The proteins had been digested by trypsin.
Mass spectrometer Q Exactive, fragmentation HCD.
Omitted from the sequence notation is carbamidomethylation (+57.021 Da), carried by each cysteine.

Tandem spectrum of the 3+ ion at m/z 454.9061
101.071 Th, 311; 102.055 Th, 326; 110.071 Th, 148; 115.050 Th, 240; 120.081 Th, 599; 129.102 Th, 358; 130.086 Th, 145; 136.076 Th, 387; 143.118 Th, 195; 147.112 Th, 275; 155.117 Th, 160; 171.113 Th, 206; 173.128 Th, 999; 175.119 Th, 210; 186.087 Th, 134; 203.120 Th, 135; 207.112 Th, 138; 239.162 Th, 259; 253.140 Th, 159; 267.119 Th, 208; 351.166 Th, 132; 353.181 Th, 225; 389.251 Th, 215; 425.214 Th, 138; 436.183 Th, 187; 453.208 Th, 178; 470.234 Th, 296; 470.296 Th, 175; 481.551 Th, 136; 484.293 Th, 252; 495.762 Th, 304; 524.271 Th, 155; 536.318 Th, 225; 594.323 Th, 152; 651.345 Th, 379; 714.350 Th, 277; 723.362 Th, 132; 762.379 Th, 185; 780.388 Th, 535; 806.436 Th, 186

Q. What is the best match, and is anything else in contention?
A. LGQNGIEDFK(gg)K
Confidence: secure

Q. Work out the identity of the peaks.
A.
mz,ion
120.081,F immonium
780.388,y5
651.345,y4
129.102,y1-H2O
102.055,E immonium
101.071,Q immonium
470.234,b5
147.112,y1
536.318,y3
389.251,y2
171.113,b2
143.118,a2
762.379,y5-H2O
453.208,b5-NH3
130.086,y1-NH3

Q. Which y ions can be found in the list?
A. y1, y2, y3, y4 and y5.